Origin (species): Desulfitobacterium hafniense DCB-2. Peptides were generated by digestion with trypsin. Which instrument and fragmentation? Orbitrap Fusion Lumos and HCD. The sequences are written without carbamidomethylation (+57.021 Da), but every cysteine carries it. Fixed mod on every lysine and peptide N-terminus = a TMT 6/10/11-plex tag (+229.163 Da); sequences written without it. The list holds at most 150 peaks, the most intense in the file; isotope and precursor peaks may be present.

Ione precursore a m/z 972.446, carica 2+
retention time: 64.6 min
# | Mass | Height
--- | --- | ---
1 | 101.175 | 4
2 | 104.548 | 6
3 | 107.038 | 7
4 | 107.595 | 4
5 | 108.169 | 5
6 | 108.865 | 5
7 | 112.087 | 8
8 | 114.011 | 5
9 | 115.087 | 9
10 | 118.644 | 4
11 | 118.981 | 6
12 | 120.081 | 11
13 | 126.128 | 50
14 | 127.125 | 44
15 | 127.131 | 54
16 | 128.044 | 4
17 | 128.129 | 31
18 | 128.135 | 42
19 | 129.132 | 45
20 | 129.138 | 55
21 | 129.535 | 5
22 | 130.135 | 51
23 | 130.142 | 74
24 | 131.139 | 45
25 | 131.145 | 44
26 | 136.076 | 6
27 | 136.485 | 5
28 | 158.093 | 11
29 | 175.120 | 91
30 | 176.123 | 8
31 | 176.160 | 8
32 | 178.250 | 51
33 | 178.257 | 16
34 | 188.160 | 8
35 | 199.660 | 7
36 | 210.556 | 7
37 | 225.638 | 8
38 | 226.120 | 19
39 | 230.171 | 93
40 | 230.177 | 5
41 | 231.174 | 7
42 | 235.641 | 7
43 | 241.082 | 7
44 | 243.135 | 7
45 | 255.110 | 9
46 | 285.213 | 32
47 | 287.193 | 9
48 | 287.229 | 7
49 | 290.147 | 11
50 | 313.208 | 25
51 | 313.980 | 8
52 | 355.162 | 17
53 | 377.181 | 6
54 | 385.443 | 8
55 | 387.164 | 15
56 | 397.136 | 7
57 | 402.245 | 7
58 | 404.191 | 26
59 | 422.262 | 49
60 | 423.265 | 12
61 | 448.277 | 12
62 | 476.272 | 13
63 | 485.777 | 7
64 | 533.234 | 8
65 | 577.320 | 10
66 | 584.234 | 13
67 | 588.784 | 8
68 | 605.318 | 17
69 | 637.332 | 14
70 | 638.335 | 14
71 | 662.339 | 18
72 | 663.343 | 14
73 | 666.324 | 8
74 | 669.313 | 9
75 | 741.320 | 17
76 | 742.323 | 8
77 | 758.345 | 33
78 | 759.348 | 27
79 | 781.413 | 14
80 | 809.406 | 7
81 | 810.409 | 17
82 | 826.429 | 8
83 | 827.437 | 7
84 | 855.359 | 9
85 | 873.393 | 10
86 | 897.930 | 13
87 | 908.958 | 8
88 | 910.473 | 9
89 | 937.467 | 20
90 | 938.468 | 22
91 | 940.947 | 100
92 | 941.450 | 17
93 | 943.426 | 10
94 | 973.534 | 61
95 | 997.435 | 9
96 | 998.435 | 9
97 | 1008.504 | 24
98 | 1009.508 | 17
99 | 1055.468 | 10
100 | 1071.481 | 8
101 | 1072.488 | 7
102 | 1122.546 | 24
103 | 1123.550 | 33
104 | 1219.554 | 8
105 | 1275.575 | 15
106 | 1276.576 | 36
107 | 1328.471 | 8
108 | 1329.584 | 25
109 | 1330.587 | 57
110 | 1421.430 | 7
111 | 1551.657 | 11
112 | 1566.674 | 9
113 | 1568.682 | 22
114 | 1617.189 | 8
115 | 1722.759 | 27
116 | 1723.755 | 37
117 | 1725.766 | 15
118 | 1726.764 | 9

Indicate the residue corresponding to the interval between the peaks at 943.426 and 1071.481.
The separation is 128.055, consistent with glutamine (Q) at residue mass 128.059.

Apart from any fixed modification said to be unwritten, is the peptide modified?
Yes. Present: oxidation on M1.

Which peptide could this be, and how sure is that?
M[Oxidation]YEGFQANPQENDR
Conf.: 99%

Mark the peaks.
y1 +R at 175.120; y2 +D at 290.147; y3 +N at 404.191; y4 +E at 533.234; y6 +PQ at 758.345; y8 +AN at 943.426; y9 +Q at 1071.481; y11 +GF at 1275.575; b3 +M[Oxidation]YE at 669.313; y1-NH3 at 158.093; y3-NH3 at 387.164; y6-NH3 at 741.320; y7-NH3 at 855.359; b2-CH4SO at 476.272; b3-CH4SO at 605.318; b4-CH4SO at 662.339; b5-CH4SO at 809.406; b6-CH4SO at 937.467; b7-CH4SO at 1008.504; b7-NH3 at 1055.468; b8-CH4SO at 1122.546; immonium R-NH3 at 112.087; immonium F at 120.081; immonium Y at 136.076; cleaved tag at 230.171; reporter at 126.128; reporter at 127.125; reporter at 127.131; reporter at 128.129; reporter at 128.135; reporter at 129.132; reporter at 129.138; reporter at 130.135; reporter at 130.142; reporter at 131.139; reporter at 131.145; y1 13C at 176.123; cleaved tag 13C at 231.174; b4-CH4SO 13C at 663.343; y6-NH3 13C at 742.323; y6 13C at 759.348; b6-CH4SO 13C at 938.468; b7-CH4SO 13C at 1009.508; y9 13C at 1072.488; b8-CH4SO 13C at 1123.550

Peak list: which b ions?
b3.

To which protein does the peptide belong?
Nitroreductase (Dhaf_1845, B8FQJ6), residues 173 to 186.